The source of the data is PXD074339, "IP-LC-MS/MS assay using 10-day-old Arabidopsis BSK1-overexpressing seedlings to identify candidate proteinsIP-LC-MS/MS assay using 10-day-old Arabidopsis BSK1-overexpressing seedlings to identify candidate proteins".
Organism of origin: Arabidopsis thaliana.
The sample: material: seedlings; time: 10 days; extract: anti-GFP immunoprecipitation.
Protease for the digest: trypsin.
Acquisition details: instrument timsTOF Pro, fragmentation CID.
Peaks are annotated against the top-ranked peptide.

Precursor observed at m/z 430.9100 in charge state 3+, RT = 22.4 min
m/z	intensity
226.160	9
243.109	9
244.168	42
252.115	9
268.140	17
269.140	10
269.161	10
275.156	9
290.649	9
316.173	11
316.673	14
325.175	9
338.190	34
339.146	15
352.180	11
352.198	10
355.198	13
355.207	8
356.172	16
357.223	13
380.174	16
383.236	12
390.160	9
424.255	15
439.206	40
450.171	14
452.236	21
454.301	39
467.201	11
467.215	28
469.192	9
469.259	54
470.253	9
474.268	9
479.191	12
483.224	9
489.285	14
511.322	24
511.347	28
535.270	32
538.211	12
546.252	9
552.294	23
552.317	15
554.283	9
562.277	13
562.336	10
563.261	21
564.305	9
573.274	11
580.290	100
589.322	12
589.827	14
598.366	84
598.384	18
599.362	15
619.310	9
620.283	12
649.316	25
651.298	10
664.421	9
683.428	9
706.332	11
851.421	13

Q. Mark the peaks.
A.
244.168: y2 +PK
454.301: y4 +PI
511.322: y5 +G
598.366: y6 +S
589.322: y11^2
338.190: b3 +LSH
452.236: b4 +N
580.290: b5 +Q
290.649: b5^2
562.277: b5-18
563.261: b5-17
564.305: b11-17^2
552.294: a5
339.146: int SHN
355.198: int LSGP
380.174: int HNQ
467.201: int SHNQ
589.827: y11^2 iso1

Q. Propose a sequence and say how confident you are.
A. LSHNQLSGPIPK
Assignment confidence: 99%

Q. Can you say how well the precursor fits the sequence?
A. Calculated m/z: 430.9103; error: -0.8 ppm.

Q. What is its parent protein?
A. Polygalacturonase inhibitor 1 (PGIP1, Q9M5J9), residues 199 to 210 (other genes whose proteins hold it: 4).